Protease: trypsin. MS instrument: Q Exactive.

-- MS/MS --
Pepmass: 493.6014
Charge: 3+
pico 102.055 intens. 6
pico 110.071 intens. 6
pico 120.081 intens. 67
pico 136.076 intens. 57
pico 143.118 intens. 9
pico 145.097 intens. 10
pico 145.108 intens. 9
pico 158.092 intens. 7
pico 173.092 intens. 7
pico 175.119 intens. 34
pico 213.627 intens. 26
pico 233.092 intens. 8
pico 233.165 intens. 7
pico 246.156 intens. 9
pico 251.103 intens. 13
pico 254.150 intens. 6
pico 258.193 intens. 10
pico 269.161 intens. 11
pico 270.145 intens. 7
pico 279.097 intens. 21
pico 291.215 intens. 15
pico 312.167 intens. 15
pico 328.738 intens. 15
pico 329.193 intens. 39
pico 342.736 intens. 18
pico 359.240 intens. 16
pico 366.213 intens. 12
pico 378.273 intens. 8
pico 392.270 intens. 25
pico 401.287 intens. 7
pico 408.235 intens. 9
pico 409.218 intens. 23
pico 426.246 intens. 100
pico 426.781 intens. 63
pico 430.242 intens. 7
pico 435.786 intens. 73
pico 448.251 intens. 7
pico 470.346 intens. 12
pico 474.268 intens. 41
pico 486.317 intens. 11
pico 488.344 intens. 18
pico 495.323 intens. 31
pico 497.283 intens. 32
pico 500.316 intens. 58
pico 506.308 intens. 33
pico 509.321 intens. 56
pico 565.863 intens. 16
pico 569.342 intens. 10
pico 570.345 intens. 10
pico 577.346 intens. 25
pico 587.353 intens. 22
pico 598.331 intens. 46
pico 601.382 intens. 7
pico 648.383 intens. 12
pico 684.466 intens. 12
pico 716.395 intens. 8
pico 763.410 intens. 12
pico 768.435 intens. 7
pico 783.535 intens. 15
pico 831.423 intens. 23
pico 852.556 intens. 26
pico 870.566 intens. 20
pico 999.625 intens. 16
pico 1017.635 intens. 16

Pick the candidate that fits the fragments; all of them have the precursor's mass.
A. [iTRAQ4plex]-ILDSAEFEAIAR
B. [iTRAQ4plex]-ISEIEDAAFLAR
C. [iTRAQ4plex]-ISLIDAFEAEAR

B = [iTRAQ4plex]-ISEIEDAAFLAR. Looking at matched b and y ions, we get 4 for A, 12 for B and 3 for C.

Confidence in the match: 99%
Peaks accounted for:
  102.055 imm(E)
  120.081 imm(F)
  145.108 tag ion
  158.092 y1-NH3
  175.119 y1
  246.156 y2
  258.193 b1
  359.240 y3
  474.268 b3
  506.308 y4
  569.342 b4-H2O
  577.346 y5
  587.353 b4
  648.383 y6
  716.395 b5
  763.410 y7
  831.423 b6